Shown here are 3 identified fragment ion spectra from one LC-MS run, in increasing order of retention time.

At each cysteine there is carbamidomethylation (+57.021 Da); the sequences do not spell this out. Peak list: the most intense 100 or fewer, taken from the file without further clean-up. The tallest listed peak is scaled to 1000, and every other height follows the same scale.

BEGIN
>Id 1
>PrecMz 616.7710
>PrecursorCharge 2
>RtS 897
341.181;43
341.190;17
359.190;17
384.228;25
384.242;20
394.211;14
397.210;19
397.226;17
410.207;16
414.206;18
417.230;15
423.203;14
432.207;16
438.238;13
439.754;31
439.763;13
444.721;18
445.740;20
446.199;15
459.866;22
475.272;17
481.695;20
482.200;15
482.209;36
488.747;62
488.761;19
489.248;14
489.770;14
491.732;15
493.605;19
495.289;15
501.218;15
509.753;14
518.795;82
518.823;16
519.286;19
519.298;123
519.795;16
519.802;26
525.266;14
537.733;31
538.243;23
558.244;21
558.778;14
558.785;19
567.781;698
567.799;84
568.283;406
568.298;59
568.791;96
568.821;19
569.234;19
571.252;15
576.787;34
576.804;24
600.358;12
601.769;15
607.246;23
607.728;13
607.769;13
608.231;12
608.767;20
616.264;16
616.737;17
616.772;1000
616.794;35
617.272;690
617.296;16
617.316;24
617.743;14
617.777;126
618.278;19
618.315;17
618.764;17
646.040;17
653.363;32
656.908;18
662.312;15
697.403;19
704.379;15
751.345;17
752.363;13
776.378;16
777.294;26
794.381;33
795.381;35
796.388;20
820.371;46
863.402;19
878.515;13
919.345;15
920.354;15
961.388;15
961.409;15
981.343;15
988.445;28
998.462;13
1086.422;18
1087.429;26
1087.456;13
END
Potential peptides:
#1 SALS[Phospho]PSKS[Phospho]PAK, 98%
Assigned peaks:
341.181: b4-H3PO4
384.228: y4-H3PO4
432.207: y8-H3PO4++
438.238: b5-H3PO4
482.209: y4
488.747: y9-H3PO4++
489.248: y9-H3PO4++ 13C
525.266: b6-H3PO4
537.733: y9++
567.781: parent-H3PO4++
568.283: parent-H3PO4++ 13C
607.769: parent-H2O++
616.772: parent++
617.272: parent++ 13C
653.363: b7-H3PO4
751.345: b7
776.378: y7-H2O
794.381: y7
820.371: b8-H3PO4
863.402: y8-H3PO4
961.388: y8
988.445: b10-H3PO4
1086.422: b10

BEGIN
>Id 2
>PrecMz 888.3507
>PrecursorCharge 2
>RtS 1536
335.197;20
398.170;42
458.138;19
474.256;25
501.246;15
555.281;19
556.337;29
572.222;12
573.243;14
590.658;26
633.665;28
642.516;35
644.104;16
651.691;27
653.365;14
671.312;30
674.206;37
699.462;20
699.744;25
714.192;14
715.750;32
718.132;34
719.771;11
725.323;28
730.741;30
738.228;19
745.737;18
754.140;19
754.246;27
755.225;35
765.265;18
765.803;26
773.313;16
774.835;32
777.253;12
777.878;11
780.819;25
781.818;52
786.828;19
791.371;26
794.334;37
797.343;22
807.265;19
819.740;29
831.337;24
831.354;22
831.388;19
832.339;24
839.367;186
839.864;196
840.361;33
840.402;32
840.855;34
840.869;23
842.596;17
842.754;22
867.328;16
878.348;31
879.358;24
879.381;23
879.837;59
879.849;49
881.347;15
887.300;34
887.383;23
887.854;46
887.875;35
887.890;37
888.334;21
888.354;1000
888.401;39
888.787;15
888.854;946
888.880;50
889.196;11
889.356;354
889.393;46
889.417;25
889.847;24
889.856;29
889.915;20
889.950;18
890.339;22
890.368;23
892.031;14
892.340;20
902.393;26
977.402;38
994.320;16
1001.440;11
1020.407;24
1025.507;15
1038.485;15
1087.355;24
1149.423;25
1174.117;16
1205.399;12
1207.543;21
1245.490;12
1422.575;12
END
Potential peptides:
#1 DVY[Phospho]LS[Phospho]PRDDGYSTK, 90%
Assigned peaks:
335.197: y3
458.138: b3
555.281: y5
738.228: b5
839.367: parent-H3PO4++
839.864: parent-H3PO4++ 13C
840.361: parent-H3PO4++ 13C2
840.869: parent-H3PO4++ 13C3
879.837: parent-NH3++
1038.485: y9

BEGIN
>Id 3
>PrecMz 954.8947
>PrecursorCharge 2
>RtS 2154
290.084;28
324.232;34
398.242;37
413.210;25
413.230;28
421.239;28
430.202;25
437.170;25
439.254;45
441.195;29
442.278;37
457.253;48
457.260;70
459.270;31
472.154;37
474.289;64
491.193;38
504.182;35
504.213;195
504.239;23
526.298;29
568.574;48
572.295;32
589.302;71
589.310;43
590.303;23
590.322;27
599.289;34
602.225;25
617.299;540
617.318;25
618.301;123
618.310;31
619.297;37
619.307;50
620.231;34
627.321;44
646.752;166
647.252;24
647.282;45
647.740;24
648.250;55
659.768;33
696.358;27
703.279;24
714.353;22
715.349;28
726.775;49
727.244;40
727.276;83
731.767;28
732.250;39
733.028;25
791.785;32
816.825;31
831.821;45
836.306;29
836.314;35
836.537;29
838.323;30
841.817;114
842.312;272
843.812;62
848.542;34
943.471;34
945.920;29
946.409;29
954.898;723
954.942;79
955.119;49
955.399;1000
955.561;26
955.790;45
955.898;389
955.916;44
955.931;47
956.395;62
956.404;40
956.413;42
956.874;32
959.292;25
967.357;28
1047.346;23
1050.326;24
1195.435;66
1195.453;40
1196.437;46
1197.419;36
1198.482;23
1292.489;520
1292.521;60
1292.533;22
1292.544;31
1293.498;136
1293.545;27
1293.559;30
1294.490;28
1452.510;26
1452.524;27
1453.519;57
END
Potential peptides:
#1 LLTECPPMMDTEY[Phospho]TK, 99%
Assigned peaks:
439.254: b4-H2O
457.260: b4
491.193: y3
504.213: int. LTEC
589.302: a5
590.303: a5 13C
599.289: b5-H2O
602.225: y4-H2O
617.299: b5
618.301: b5 13C
619.307: b5 13C2
620.231: y4
646.752: y10++
647.252: y10++ 13C
703.279: y5-H2O
714.353: b6
726.775: y11++
727.276: y11++ 13C
836.306: y6
841.817: y13++
954.898: parent++
955.399: parent++ 13C
955.898: parent++ 13C2
956.395: parent++ 13C3
967.357: y7
1195.435: y9
1196.437: y9 13C
1292.489: y10
1452.524: y11

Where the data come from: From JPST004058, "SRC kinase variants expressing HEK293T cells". Sample source (organism): Homo sapiens. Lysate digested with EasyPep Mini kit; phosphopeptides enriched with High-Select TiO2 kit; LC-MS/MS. Experimental condition: strain: HEK293T; material: cell lysate; extract: TiO2 phosphopeptide enrichment. Peptides were generated by digestion with trypsin.